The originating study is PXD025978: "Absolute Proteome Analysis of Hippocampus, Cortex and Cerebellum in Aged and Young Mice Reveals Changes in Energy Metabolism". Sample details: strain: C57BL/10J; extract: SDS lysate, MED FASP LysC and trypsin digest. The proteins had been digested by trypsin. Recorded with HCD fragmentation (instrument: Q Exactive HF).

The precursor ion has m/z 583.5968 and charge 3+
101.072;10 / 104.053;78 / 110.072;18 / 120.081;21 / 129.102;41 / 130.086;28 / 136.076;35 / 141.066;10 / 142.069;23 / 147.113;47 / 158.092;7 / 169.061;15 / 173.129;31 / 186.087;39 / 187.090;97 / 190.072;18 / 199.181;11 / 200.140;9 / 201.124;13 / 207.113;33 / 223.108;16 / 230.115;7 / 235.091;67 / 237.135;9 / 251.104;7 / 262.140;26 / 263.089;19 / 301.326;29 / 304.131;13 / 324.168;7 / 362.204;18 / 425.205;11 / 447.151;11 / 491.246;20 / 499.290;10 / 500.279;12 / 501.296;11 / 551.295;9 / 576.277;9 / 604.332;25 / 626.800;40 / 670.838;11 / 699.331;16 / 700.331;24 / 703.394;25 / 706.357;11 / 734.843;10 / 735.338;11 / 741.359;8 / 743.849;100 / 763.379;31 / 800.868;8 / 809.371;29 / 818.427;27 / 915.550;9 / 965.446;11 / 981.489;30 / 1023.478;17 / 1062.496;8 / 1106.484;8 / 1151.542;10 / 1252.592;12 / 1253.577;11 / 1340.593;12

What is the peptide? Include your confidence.
* MMSFTQNAREQYDK, probability 99%

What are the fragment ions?
immonium Q (101.07), immonium M (104.05), immonium F (120.08), y1-18 (129.10), y1-17 (130.09), immonium Y (136.08), y1 (147.11), internal NA-28 (158.09), internal NA (186.09), internal TQ (230.12), a2 (235.09), y2 (262.14), b2 (263.09), y3 (425.21), y9^2+ (576.28), y10^2+ (626.80), y11^2+ (700.33), y12-18^2+ (734.84), y12-17^2+ (735.34), y12^2+ (743.85), y13^2+ (809.37), y8 (1023.48), y9 (1151.54), y10 (1252.59)